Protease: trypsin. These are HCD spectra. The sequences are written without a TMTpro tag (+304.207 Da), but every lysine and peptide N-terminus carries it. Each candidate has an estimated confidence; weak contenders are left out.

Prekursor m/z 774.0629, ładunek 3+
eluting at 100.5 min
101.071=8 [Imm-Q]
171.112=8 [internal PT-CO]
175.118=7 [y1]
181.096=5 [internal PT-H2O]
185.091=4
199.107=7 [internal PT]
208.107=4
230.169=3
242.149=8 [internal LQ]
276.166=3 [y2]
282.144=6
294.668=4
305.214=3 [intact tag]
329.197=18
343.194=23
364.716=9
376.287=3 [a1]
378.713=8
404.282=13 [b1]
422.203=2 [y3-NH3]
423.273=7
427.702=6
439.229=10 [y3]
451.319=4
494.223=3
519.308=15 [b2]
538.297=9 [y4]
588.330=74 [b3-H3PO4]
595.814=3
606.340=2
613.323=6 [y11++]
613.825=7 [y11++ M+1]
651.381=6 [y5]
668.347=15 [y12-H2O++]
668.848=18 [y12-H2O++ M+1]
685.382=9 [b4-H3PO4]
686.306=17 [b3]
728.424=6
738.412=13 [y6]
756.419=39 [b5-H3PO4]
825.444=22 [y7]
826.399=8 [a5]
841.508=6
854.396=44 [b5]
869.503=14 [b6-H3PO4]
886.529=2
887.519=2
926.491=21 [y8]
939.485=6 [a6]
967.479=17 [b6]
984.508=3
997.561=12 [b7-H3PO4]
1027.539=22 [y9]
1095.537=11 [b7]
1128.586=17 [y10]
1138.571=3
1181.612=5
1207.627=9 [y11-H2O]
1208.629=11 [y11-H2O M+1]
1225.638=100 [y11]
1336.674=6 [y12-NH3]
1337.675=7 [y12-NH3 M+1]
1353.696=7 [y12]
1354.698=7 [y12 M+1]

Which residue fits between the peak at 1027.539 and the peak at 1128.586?
The spacing comes out at 101.047. That corresponds to threonine (T), residue mass 101.048.

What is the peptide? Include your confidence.
VDS[Phospho]PALQPTTTSSIVYTR, probability 0.99

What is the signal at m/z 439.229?
The peak at m/z 439.229 belongs to y3, i.e. the last 3 residues (YTR), charge 1+.

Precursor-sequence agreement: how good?
The theoretical value, m/z 774.0634, yields a relative error of -0.7 ppm.

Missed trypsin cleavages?
Zero missed sites.